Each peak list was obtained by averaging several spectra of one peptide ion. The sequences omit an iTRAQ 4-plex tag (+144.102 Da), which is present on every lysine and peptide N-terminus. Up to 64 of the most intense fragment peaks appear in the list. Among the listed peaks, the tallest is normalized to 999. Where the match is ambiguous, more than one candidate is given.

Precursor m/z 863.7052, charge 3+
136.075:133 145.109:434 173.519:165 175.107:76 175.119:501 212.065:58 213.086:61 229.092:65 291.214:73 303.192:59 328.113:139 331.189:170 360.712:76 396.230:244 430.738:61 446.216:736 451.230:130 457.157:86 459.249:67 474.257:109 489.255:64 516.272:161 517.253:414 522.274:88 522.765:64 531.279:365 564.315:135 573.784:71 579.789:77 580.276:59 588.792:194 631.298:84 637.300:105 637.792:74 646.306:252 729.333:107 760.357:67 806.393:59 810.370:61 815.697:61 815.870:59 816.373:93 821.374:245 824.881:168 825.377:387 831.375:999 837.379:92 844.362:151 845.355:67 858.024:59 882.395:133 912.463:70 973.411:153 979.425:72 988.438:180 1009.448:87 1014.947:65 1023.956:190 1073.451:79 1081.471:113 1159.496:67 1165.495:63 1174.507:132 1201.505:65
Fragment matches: 175.119 [y1 +R]; 451.230 [y3 +FE]; 564.315 [y4 +L]; 360.712 [y5^2 +R]; 396.230 [y6^2 +A]; 331.189 [b1 +W]; 446.216 [b2 +D]; 517.253 [b3 +A]; 729.333 [b5 +PD]; 844.362 [b6 +D]; 973.411 [b7 +E]; 1201.505 [b9 +LD]; 430.738 [y7-98^2]; 474.257 [y8-98^2]; 531.279 [y9-98^2]; 588.792 [y10-98^2]; 303.192 [a1]; 489.255 [a3]; 816.373 [a6]; 858.024 [p-17^3]; 213.086 [int(PD)]; 328.113 [int(PDD)]; 457.157 [int(PDDE)]; 145.109 [intact tag]; 845.355 [b6+i]
Candidate: WDAPDDELDNDNSS(+79.97)ARLFER
How sure: 0.70
Alternative assignments: WDAPDDELDNDNS(+79.97)SARLFER [0.25]
Localization is not certain.

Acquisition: Sample from Plasmodium falciparum. Fragmentation method: HCD.